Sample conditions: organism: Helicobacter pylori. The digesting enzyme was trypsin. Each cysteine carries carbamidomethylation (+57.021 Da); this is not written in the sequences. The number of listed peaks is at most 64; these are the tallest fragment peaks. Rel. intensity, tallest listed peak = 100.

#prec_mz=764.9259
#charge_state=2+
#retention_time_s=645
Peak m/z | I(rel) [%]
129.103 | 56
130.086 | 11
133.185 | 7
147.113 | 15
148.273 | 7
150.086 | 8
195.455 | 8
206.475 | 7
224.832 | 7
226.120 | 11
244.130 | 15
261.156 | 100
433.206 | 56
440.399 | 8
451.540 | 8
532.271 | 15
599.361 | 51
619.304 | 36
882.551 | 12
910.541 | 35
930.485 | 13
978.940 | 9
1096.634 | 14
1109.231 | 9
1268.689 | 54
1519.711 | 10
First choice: RLSNKPTISVGDNK (very likely, 90%)
Mods: none | Calculated mass: 1527.8369 Da | Error: +0.2 ppm | Intensity explained: 83% | Cleavages seen: 6 of 13 | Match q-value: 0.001
Assigned peaks: 147.113 = y1, 261.156 = y2, 433.206 = y4, 532.271 = y5, 619.304 = y6, 930.485 = y9, 599.361 = b5, 910.541 = b8, 1096.634 = b10, 1268.689 = b12, 129.103 = y1-H2O, 130.086 = y1-NH3, 244.130 = y2-NH3, 882.551 = a8